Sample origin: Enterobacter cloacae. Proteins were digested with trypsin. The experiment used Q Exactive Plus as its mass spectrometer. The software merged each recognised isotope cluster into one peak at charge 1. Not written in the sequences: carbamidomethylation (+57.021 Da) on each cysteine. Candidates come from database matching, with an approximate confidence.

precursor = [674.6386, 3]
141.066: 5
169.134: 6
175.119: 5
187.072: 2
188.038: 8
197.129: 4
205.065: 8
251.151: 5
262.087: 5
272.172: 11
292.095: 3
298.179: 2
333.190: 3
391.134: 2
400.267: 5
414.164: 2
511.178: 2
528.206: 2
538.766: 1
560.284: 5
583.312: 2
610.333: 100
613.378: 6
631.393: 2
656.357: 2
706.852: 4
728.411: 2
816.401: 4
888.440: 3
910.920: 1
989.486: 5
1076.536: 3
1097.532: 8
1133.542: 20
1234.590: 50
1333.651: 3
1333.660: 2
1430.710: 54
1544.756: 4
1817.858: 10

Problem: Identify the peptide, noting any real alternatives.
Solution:
1) GM[Oxidation]GESNPVTGSTCDNVKPR	very high

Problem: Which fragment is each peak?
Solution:
141.066 b2-CH4SO
169.134 int. PV-CO
175.119 y1
187.072 int. GE
197.129 int. PV
205.065 b2
262.087 b3
272.172 y2
298.179 int. PVT
391.134 b4
400.267 y3
414.164 b5-CH4SO
528.206 b6-CH4SO
538.766 y9++
613.378 y5
706.852 y13-H2O++
728.411 y6
816.401 y15++
888.440 y7
989.486 y8
1076.536 y9
1133.542 y10
1234.590 y11
1333.651 y12
1430.710 y13
1544.756 y14
1817.858 y17